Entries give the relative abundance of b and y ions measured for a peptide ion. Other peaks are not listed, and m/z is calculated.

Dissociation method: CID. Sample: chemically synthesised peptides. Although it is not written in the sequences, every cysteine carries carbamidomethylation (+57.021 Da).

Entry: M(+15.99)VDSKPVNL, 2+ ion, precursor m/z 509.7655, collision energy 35
246.145	16 <y2>
247.111	31 <b2>
329.200	1 <y6²⁺>
345.213	2 <y3>
362.138	18 <b3>
386.714	2 <y7²⁺>
387.197	1 <b7²⁺>
442.266	18 <y4>
444.218	75 <b8²⁺>
449.170	8 <b4>
570.361	8 <y5>
577.265	8 <b5>
657.393	24 <y6>
674.318	2 <b6>
772.420	100 <y7>
773.386	58 <b7>
871.488	5 <y8>
887.429	7 <b8>

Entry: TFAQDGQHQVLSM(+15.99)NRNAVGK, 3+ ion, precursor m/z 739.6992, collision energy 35
249.123	9 <b2>
303.203	2 <y3>
320.160	5 <b3>
322.696	1 <y6²⁺>
374.240	1 <y4>
379.717	1 <y7²⁺>
443.196	1 <b8²⁺>
448.219	4 <b4>
453.235	1 <y8²⁺>
488.283	1 <y5>
496.751	4 <y9²⁺>
507.225	2 <b9²⁺>
553.293	4 <y10²⁺>
563.246	8 <b5>
602.827	5 <y11²⁺>
613.302	1 <b11²⁺>
620.267	1 <b6>
644.384	1 <y6>
666.856	5 <y12²⁺>
730.335	22 <b13²⁺>
748.326	1 <b7>
758.427	2 <y7>
787.357	2 <b14²⁺>
799.415	4 <y14²⁺>
827.926	52 <y15²⁺>
865.407	2 <b15²⁺>
885.385	54 <b8>
885.439	54 <y16²⁺>
905.462	1 <y8>
922.429	2 <b16²⁺>
949.469	32 <y17²⁺>
957.947	5 <b17²⁺>
984.987	100 <y18²⁺>
992.494	3 <y9>
1013.444	3 <b9>
1035.992	12 <b19²⁺>
1058.521	3 <y19²⁺>
1105.578	2 <y10>
1112.512	2 <b10>
1204.647	1 <y11>
1225.596	1 <b11>
1332.705	1 <y12>
1469.764	1 <y13>
1573.706	1 <b14>
1597.823	1 <y14>

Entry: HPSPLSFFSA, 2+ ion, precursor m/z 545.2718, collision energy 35
177.087	6 <y2>
235.119	6 <b2>
322.151	1 <b3>
324.155	5 <y3>
383.698	2 <b7²⁺>
419.204	1 <b4>
457.232	19 <b8²⁺>
471.224	5 <y4>
500.748	100 <b9²⁺>
532.288	2 <b5>
558.256	3 <y5>
619.320	13 <b6>
766.388	18 <b7>
768.393	1 <y7>
855.425	1 <y8>
913.457	27 <b8>
952.477	1 <y9>
1000.489	2 <b9>

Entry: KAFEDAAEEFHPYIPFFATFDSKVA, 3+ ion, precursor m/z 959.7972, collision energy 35
296.142	1 <b5²⁺>
317.218	1 <y3>
347.208	1 <b3>
367.179	1 <b7²⁺>
384.200	1 <y7²⁺>
404.250	7 <y4>
419.719	1 <y8²⁺>
431.701	1 <b8²⁺>
476.250	2 <b4>
493.253	1 <y9²⁺>
496.222	1 <b9²⁺>
519.277	3 <y5>
566.787	1 <y10²⁺>
591.277	7 <b5>
615.314	1 <y11²⁺>
638.286	34 <b11²⁺>
662.314	3 <b6>
666.346	3 <y6>
686.812	5 <b12²⁺>
733.352	4 <b7>
753.387	1 <y13²⁺>
767.393	6 <y7>
768.344	36 <b13²⁺>
801.914	18 <y14²⁺>
824.886	100 <b14²⁺>
838.430	5 <y8>
862.394	9 <b8>
870.443	5 <y15²⁺>
873.412	2 <b15²⁺>
943.977	9 <y16²⁺>
946.946	8 <b16²⁺>
985.499	3 <y9>
991.437	23 <b9>
1008.499	5 <y17²⁺>
1020.481	26 <b17²⁺>
1055.999	35 <b18²⁺>
1106.523	22 <b19²⁺>
1108.539	8 <y19²⁺>
1132.567	2 <y10>
1138.505	25 <b10>
1144.057	18 <y20²⁺>
1180.057	23 <b20²⁺>
1201.571	14 <y21²⁺>
1229.620	64 <y11>
1237.571	62 <b21²⁺>
1266.092	8 <y22²⁺>
1275.564	43 <b11>
1281.087	49 <b22²⁺>
1339.626	25 <y23²⁺>
1342.704	8 <y12>
1345.134	22 <b23²⁺>
1372.617	1 <b12>
1375.145	38 <y24²⁺>
1505.767	3 <y13>
1535.680	1 <b13>
1602.820	25 <y14>
1648.764	9 <b14>
1739.879	1 <y15>
1886.948	1 <y16>
1892.885	1 <b16>

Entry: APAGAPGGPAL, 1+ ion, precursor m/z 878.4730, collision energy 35
297.156	1 <b4>
300.192	3 <y3>
357.213	3 <y4>
368.193	2 <b5>
414.235	1 <y5>
465.246	5 <b6>
511.287	100 <y6>
522.267	3 <b7>
579.289	13 <b8>
582.325	5 <y7>
639.346	3 <y8>
676.341	1 <b9>
710.383	3 <y9>
747.378	12 <b10>
807.436	3 <y10>

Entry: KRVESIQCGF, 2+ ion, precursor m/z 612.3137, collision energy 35
223.108	6 <y2>
285.203	5 <b2>
300.677	1 <b5²⁺>
357.219	2 <b6²⁺>
383.138	45 <y3>
384.272	9 <b3>
421.248	8 <b7²⁺>
501.263	30 <b8²⁺>
511.197	16 <y4>
513.314	33 <b4>
529.774	32 <b9²⁺>
548.266	1 <y9²⁺>
600.346	4 <b5>
624.281	3 <y5>
711.313	9 <y6>
713.430	55 <b6>
840.356	2 <y7>
841.489	100 <b7>
939.424	4 <y8>
1001.520	2 <b8>
1058.541	2 <b9>
1095.525	6 <y9>

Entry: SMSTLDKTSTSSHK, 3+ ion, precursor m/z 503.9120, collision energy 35
147.113	1 <y1>
186.106	1 <y3²⁺>
219.080	6 <b2>
229.622	1 <y4²⁺>
280.145	1 <y5²⁺>
284.172	1 <y2>
306.112	1 <b3>
323.661	1 <y6²⁺>
371.204	1 <y3>
374.185	1 <y7²⁺>
382.186	1 <b7²⁺>
407.159	1 <b4>
432.710	1 <b8²⁺>
438.233	2 <y8²⁺>
458.236	2 <y4>
476.226	1 <b9²⁺>
495.746	3 <y9²⁺>
520.244	1 <b5>
526.750	1 <b10²⁺>
552.288	6 <y10²⁺>
559.283	3 <y5>
570.266	1 <b11²⁺>
602.812	7 <y11²⁺>
635.271	1 <b6>
646.315	100 <y6>
646.328	100 <y12²⁺>
682.312	2 <b13²⁺>
711.848	1 <y13²⁺>
747.363	1 <y7>
763.365	1 <b7>
864.413	1 <b8>
875.458	1 <y8>
951.445	1 <b9>
990.485	1 <y9>
1052.493	1 <b10>
1103.569	1 <y10>
1226.557	1 <b12>

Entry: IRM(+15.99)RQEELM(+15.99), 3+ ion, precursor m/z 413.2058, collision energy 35
166.053	10 <y1>
209.118	1 <b3²⁺>
270.192	1 <b2>
279.137	2 <y2>
287.168	1 <b4²⁺>
351.197	1 <b5²⁺>
408.180	1 <y3>
417.228	1 <b3>
480.240	13 <b7²⁺>
484.712	1 <y7²⁺>
536.782	100 <b8²⁺>
537.222	100 <y4>
562.763	8 <y8²⁺>
573.329	1 <b4>
665.281	1 <y5>
701.388	1 <b5>
830.430	1 <b6>
959.473	1 <b7>

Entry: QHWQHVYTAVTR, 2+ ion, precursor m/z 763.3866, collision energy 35
266.125	7 <b2>
276.167	7 <y2>
375.235	8 <y3>
405.229	3 <y7²⁺>
446.272	9 <y4>
452.204	6 <b3>
490.230	2 <b7²⁺>
547.320	14 <y5>
576.273	3 <b9²⁺>
580.263	12 <b4>
625.807	5 <b10²⁺>
676.331	8 <b11²⁺>
699.357	100 <y11²⁺>
710.383	49 <y6>
717.322	14 <b5>
809.452	15 <y7>
816.390	4 <b6>
946.510	27 <y8>
979.453	4 <b7>
1074.569	8 <y9>
1080.501	2 <b8>
1151.538	1 <b9>
1250.607	1 <b10>
1260.648	30 <y10>
1351.654	4 <b11>
1397.707	1 <y11>

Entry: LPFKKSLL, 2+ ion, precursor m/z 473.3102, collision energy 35
211.144	3 <b2>
245.186	1 <y2>
294.708	1 <y5²⁺>
307.705	1 <b5²⁺>
332.218	1 <y3>
351.221	11 <b6²⁺>
358.213	1 <b3>
368.242	10 <y6²⁺>
407.763	18 <b7²⁺>
416.768	100 <y7²⁺>
460.313	2 <y4>
486.307	1 <b4>
588.408	5 <y5>
614.402	1 <b5>
701.434	3 <b6>
735.476	13 <y6>
814.519	2 <b7>
832.529	6 <y7>